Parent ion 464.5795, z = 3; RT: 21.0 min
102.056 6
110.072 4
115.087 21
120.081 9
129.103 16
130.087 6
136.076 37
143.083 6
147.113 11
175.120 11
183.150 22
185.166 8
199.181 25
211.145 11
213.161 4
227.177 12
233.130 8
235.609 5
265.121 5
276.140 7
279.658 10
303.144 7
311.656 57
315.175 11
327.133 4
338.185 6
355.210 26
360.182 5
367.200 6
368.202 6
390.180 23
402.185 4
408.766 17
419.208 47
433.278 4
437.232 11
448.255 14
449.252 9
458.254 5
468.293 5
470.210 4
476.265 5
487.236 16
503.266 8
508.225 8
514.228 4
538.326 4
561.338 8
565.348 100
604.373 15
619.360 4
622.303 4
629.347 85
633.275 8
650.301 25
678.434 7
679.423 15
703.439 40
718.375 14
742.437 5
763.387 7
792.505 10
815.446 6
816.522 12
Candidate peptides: {"M[+15.9949]KNPYLPLPM[+15.9949]R": 0.99}
Precursor mass error: +4.7 ppm | Protein: NAD(P)H-flavin reductase (SAMN02745219_00969, A0A1M6DM10) | Order taken from the database: M1-K2, P7-L8, P9-M10
Fragment ions: 136.076 -> imm Y, 175.120 -> y(1), 235.609 -> b(4)-NH3++, 276.140 -> b(2), 315.175 -> y(5)++, 355.210 -> y(3)-CH4SO, 390.180 -> b(3), 402.185 -> y(3)-NH3, 419.208 -> y(3), 468.293 -> y(4)-CH4SO, 470.210 -> b(4)-NH3, 487.236 -> b(4), 503.266 -> KNPY internal, 565.348 -> y(5)-CH4SO, 622.303 -> a(5), 629.347 -> y(5), 633.275 -> b(5)-NH3, 650.301 -> b(5), 678.434 -> y(6)-CH4SO, 742.437 -> y(6), 763.387 -> b(6)

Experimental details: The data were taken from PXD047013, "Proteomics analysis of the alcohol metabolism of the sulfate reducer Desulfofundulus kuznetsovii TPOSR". Species sampled: Desulfofundulus sp. TPOSR. Conditions of this sample: strain: TPOSR (DSM 110707); genome: GCF_011393055.1; material: cells; treatment: lactate (20 mM) as electron donor; time: mid-exponential phase. Digest: trypsin. The peptide ions were fragmented by HCD; the mass spectrometer was Orbitrap Exploris 480.